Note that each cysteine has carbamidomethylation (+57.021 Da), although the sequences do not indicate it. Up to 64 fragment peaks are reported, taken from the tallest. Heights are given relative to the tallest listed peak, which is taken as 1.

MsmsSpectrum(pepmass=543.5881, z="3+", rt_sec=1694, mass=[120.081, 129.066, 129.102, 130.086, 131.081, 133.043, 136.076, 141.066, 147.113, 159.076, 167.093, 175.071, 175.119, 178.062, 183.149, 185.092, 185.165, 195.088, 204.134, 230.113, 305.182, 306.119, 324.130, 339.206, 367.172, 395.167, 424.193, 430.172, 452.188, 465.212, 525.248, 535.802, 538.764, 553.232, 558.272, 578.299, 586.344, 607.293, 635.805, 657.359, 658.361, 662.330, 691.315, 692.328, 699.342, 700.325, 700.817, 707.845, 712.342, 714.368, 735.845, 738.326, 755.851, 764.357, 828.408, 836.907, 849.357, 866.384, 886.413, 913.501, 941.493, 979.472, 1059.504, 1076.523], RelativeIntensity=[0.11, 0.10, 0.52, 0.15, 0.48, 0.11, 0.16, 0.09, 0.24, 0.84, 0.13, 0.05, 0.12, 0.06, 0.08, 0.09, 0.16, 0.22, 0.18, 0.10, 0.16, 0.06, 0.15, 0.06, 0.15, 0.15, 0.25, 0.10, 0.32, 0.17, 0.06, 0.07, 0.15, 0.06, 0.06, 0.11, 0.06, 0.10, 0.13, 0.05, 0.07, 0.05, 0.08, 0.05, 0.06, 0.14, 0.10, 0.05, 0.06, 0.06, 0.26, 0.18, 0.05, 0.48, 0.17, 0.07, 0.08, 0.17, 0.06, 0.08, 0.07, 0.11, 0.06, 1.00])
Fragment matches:
147.113  y1+ +K
204.134  y2+ +G
305.182  y3+ +T
465.212  y4+ +C
578.299  y5+ +L
738.326  y6+ +C
866.384  y7+ +Q
979.472  y8+ +L
1076.523  y9+ +P
538.764  y9++
607.293  y10++ +H
635.805  y11++ +G
700.325  y12++ +E
735.845  y13++ +A
764.357  y14++ +G
159.076  b2+ +TG
230.113  b3+ +A
553.232  b6+ +EGH
129.102  y1-H2O+
130.086  y1-NH3+
849.357  y7-NH3+
1059.504  y9-NH3+
691.315  y12-H2O++
141.066  b2-H2O+
131.081  a2+
129.066  int GA
167.093  int GH-CO
195.088  int GH
306.119  int EGH-H2O
324.130  int EGH
395.167  int AEGH
133.043  imm(C(cam))
Assignment: TGAEGHPLQCLCTGK
Certainty: very high, 99%
Monoisotopic mass: 1627.7447 Da
Precursor mass error: -1.3 ppm
Matched intensity: 70%
Bond coverage: 14 of 14
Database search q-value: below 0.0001
Protein match: Uncharacterized protein (A0A8P4KDQ9)
Position in protein: 131-145
Taxon: Dicentrarchus labrax

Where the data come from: Organism of origin: Dicentrarchus labrax. Sample conditions: material: blood serum. Digested with trypsin. MS used: Orbitrap Exploris 480.